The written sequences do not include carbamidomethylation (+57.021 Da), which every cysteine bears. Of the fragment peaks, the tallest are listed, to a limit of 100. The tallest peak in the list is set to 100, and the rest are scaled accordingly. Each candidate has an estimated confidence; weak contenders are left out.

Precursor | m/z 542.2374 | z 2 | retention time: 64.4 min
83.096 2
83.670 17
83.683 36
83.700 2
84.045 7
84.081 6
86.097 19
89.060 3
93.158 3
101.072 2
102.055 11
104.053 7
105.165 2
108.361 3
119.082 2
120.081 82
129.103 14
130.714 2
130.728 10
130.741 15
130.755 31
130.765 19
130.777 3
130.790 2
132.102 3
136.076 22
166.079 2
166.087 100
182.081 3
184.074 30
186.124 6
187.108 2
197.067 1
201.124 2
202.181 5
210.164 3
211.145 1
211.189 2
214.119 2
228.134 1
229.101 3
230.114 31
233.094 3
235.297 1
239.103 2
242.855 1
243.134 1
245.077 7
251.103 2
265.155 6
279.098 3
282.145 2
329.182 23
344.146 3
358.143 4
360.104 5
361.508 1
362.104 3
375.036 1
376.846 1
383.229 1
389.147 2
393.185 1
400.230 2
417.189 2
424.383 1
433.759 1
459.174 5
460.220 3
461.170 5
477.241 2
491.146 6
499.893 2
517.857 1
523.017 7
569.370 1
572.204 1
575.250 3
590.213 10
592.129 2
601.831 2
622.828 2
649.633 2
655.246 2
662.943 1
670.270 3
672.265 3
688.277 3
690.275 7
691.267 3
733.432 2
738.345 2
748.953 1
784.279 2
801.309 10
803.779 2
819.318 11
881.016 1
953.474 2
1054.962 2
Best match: TQVMDDEVF
Est. probability: 0.99
Chemical formula: C46H70N10O18S
Precursor error: +1.1 ppm
Matched intensity: 48%
Cleavages seen: 7 of 8
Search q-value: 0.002
Species: Homo sapiens
Residues whose order the peaks leave open: T1-Q2
Fragment matches:
- 84.045: immonium E-H2O
- 101.072: immonium Q
- 102.055: immonium E
- 104.053: immonium M
- 120.081: immonium F
- 166.087: y(1)
- 228.134: internal-QV
- 230.114: b(2)
- 245.077: internal-DE
- 265.155: y(2)
- 329.182: b(3)
- 344.146: internal-DEV
- 360.104: internal-DDE
- 362.104: internal-MDD
- 459.174: internal-DDEV
- 460.220: b(4)
- 461.170: internal-VMDD
- 491.146: internal-MDDE
- 575.250: b(5)
- 672.265: b(6)-H2O
- 690.275: b(6)
- 801.309: b(7)-H2O
- 819.318: b(7)

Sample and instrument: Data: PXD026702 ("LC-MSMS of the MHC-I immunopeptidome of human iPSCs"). Sample source (organism): Homo sapiens. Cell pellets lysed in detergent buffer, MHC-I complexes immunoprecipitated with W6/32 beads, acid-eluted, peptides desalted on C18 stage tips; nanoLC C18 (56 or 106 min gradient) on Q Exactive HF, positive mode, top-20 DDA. The analysis was done without digesting the sample with a protease. Analysis was carried out on Q Exactive HF.